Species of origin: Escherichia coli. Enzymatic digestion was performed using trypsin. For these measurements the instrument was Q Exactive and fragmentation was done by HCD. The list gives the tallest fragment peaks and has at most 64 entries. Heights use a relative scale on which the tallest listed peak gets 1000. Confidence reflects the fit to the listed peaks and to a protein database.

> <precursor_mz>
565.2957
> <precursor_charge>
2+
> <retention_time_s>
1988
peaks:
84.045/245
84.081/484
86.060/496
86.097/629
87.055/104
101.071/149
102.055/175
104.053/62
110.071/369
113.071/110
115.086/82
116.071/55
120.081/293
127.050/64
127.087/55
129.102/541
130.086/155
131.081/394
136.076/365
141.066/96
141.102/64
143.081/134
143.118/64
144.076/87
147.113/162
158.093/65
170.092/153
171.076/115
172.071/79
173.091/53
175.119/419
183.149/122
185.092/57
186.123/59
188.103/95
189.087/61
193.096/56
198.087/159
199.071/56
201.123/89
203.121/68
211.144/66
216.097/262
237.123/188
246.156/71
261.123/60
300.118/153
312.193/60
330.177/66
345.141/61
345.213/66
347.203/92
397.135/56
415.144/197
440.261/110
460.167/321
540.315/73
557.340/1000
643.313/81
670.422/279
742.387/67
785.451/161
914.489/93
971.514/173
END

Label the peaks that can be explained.
* 175.119 = y1
* 246.156 = y2
* 347.203 = y3
* 557.340 = y5
* 670.422 = y6
* 785.451 = y7
* 914.489 = y8
* 971.514 = y9
* 216.097 = b2
* 345.141 = b3
* 460.167 = b4
* 158.093 = y1-NH3
* 330.177 = y3-NH3
* 540.315 = y5-NH3
* 198.087 = b2-H2O
* 131.081 = a1
* 188.103 = a2
* 173.091 = internal-TA
* 183.149 = internal-IP-CO
* 211.144 = internal-IP
* 312.193 = internal-PIT
* 84.045 = imm(E-H2O)
* 86.097 = imm(L/I)
* 102.055 = imm(E)

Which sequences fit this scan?
1) [Carbamidomethyl]-TGEDIPITAR | 0.85
2) other | 0.15

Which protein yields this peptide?
Integration host factor subunit alpha (ihfA, P0A6X9), residues 67 to 76.

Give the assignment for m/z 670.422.
Ion: y6. m/z: 670.422. Corresponds to the last 6 residues (IPITAR), charge 1+.